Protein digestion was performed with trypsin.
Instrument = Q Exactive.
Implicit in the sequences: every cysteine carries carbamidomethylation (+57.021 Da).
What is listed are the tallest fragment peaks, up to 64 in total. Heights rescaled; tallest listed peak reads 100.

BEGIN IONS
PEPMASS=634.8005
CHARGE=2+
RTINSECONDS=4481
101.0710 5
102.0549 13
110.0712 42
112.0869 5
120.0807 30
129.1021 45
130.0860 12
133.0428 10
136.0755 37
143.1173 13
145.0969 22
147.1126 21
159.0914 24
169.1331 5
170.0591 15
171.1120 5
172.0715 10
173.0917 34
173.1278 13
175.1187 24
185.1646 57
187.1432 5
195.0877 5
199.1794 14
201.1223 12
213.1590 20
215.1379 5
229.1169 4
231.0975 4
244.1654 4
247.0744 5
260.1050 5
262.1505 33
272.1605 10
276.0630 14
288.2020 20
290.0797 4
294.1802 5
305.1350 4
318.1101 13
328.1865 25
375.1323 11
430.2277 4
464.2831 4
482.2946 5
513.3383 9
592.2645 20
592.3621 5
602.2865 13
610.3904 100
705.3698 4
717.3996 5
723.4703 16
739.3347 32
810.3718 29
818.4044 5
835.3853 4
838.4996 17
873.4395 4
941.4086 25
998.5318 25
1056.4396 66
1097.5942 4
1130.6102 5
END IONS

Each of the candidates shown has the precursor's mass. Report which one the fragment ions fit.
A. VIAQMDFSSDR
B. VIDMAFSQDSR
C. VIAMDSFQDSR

VIDMAFSQDSR, candidate B. Series b and y, matched ions: 3 for A, 9 for B and 5 for C.

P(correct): 0.99
Matched peaks: 1056.4396 y9, 185.1646 a2, 262.1505 y2, 739.3347 y6, 120.0807 Imm-F, 810.3718 y7, 328.1865 b3, 941.4086 y8, 175.1187 y1, 592.2645 y5, 213.1590 b2, 318.1101 int(DMA), 112.0869 Imm-R-NH3, 101.0710 Imm-Q
Another precursor seems to contribute: TAVCDIPPVGLK, 2+, precursor 635.35. Ions: 147.1126 y1, 173.0917 b2, 272.1605 b3, 513.3383 y5, 610.3904 y6, 723.4703 y7, 838.4996 y8, 998.5318 y9, 1097.5942 y10